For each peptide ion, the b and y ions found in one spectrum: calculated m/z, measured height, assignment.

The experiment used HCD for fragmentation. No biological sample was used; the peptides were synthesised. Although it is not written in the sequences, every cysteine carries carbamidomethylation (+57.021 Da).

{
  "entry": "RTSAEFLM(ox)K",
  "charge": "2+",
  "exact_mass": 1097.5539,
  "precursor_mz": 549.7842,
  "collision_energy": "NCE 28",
  "mz_values": [147.113,258.156,294.148,345.188,346.672,403.214,407.232,416.225,476.731,545.268,554.301,683.343,692.336,754.380,805.420,841.412,942.460,952.456],
  "intensity_values": [32.7,0.8,50.2,1.3,7.7,14.9,10.5,3.6,9.1,48.7,13.6,1.1,67.8,0.8,100.0,1.6,3.2,32.1],
  "ann": ["y1","b2","y2","b3","b6²⁺","b7²⁺","y3","b4","b8²⁺","b5","y4","y5","b6","y6","b7","y7","y8","b8"]
}

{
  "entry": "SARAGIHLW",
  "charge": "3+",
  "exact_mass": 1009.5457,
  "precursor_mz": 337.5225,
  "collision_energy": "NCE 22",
  "mz_values": [158.092,159.076,205.097,315.178,318.181,347.193,403.735,426.746,443.236,455.240,462.264,556.320,568.324,625.346,693.379,696.383],
  "intensity_values": [4.1,5.1,23.9,4.0,18.4,52.6,12.0,28.6,5.7,6.3,100.0,22.5,4.0,5.3,13.4,2.2],
  "ann": ["b3²⁺","b2","y1","b3","y2","b7²⁺","b8²⁺","y7²⁺","b5","y3","y8²⁺","b6","y4","y5","b7","y6"]
}

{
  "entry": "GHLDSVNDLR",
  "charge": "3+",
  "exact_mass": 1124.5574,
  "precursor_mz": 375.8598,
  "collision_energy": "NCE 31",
  "mz_values": [175.119,195.088,288.203,308.172,403.230,423.199,510.231,517.273,609.299],
  "intensity_values": [31.4,37.8,100.0,17.0,14.6,14.0,32.5,52.7,2.7],
  "ann": ["y1","b2","y2","b3","y3","b4","b5","y4","b6"]
}

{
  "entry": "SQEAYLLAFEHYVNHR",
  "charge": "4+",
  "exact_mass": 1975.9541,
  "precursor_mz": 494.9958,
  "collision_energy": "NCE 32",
  "mz_values": [175.119,216.098,312.178,344.680,345.140,367.846,391.525,413.209,416.178,426.221,429.219,477.731,525.289,551.265,579.241,586.783,643.325,688.353,692.325,699.867,781.399,805.409,825.411,954.454,1101.522,1172.560],
  "intensity_values": [16.0,22.5,6.9,1.0,11.9,2.3,2.3,50.9,22.3,16.0,0.8,16.0,24.2,49.6,19.0,100.0,54.0,39.7,10.4,9.2,2.2,0.8,19.3,8.7,2.5,1.4],
  "ann": ["y1","b2","y2","y5²⁺","b3","y8³⁺","y9³⁺","y6²⁺","b4","y3","y10³⁺","y7²⁺","y4","y8²⁺","b5","y9²⁺","y10²⁺","y5","b6","y11²⁺","y12²⁺","b7","y6","y7","y8","y9"]
}

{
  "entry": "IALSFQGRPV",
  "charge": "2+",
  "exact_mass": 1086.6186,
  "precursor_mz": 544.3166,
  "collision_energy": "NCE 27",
  "mz_values": [185.128,215.139,278.664,298.213,352.198,371.240,385.245,395.714,428.262,437.251,452.256,485.777,487.775,532.313,556.320,660.372,703.389,790.421,873.494,903.505,974.542],
  "intensity_values": [58.8,18.8,0.6,14.1,12.6,2.6,8.0,3.4,33.4,1.6,25.3,0.5,3.8,2.0,34.3,2.0,47.2,100.0,16.7,63.9,26.4],
  "ann": ["b2","y2","y5²⁺","b3","y6²⁺","y3","b4","y7²⁺","y4","b8²⁺","y8²⁺","b9²⁺","y9²⁺","b5","y5","b6","y6","y7","b8","y8","y9"]
}

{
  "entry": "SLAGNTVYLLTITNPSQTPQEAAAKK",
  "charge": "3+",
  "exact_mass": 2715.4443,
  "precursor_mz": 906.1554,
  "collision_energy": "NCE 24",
  "mz_values": [147.113,201.123,272.160,275.208,329.182,346.245,417.282,421.740,443.225,472.264,488.319,536.293,544.273,617.362,628.336,643.341,685.357,735.881,792.423,842.473,842.947,899.489,919.488,943.521,956.031,1032.572,1037.563,1071.579,1087.097,1133.620,1137.621,1158.611,1194.642,1223.153,1255.664,1258.671,1369.707,1470.755,1583.839,1684.886],
  "intensity_values": [2.6,61.3,23.6,2.1,9.6,2.9,3.2,3.6,12.5,3.2,4.9,1.9,8.4,1.6,19.0,7.5,9.7,17.9,11.6,14.2,30.7,32.2,1.9,12.0,30.2,1.9,100.0,4.0,37.1,2.2,81.1,4.6,65.6,48.6,33.6,82.9,11.9,10.4,3.4,3.1],
  "ann": ["y1","b2","b3","y2","b4","y3","y4","y8²⁺","b5","y9²⁺","y5","y10²⁺","b6","y6","y12²⁺","b7","y13²⁺","y14²⁺","y15²⁺","y8","y16²⁺","y17²⁺","b9","y9","y18²⁺","b10","y19²⁺","y10","y20²⁺","b11","y21²⁺","y11","y22²⁺","y23²⁺","y12","y24²⁺","y13","y14","y15","y16"]
}

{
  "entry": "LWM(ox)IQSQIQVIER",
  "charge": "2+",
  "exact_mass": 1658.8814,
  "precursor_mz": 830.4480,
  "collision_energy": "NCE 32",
  "mz_values": [175.119,300.171,304.162,417.246,447.206,516.314,560.290,644.373,688.349,757.457,885.515,903.439,972.547,1100.606,1213.690,1360.725],
  "intensity_values": [18.4,36.0,16.1,22.6,59.7,15.3,9.7,28.3,2.5,28.6,23.7,1.6,100.0,93.9,83.3,20.3],
  "ann": ["y1","b2","y2","y3","b3","y4","b4","y5","b5","y6","y7","b7","y8","y9","y10","y11"]
}

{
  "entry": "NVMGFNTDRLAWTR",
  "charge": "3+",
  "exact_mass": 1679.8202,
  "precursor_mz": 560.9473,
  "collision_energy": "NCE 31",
  "mz_values": [175.119,214.119,276.167,345.159,401.738,459.251,462.246,509.775,533.283,566.797,640.331,646.367,668.841,734.362,783.896,802.468],
  "intensity_values": [2.3,10.6,0.9,1.9,5.0,0.7,1.0,0.6,1.5,2.7,3.9,1.1,40.0,100.0,1.6,0.7],
  "ann": ["y1","b2","y2","b3","y6²⁺","y7²⁺","y3","y8²⁺","y4","y9²⁺","y10²⁺","y5","y11²⁺","y12²⁺","y13²⁺","y6"]
}

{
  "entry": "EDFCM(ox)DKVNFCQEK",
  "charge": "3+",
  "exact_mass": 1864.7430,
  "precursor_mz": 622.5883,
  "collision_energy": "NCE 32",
  "mz_values": [147.113,245.077,276.155,282.626,356.160,404.214,413.182,526.763,564.245,584.277,657.794,711.313,737.810,811.344,825.356,860.326,868.857,924.424,942.333,1052.519,1155.445,1167.546],
  "intensity_values": [26.7,36.4,19.5,1.6,8.6,18.1,2.4,18.4,76.4,28.0,75.6,73.9,82.8,38.5,100.0,5.6,11.1,36.1,1.9,7.3,1.5,11.2],
  "ann": ["y1","b2","y2","y4²⁺","y5²⁺","y3","y6²⁺","y8²⁺","y4","y9²⁺","y10²⁺","y5","y11²⁺","y12²⁺","y6","b13²⁺","y13²⁺","y7","b7","y8","b9","y9"]
}

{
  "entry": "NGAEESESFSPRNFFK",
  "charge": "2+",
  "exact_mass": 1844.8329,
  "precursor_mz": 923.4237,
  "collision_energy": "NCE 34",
  "mz_values": [147.113,172.072,243.109,294.181,673.330,802.373,808.446,895.478,1042.547,1129.579,1258.621,1345.654,1474.696],
  "intensity_values": [72.2,57.8,53.5,36.2,24.9,30.6,78.2,100.0,35.5,97.4,40.7,90.0,59.8],
  "ann": ["y1","b2","b3","y2","y11²⁺","y13²⁺","y6","y7","y8","y9","y10","y11","y12"]
}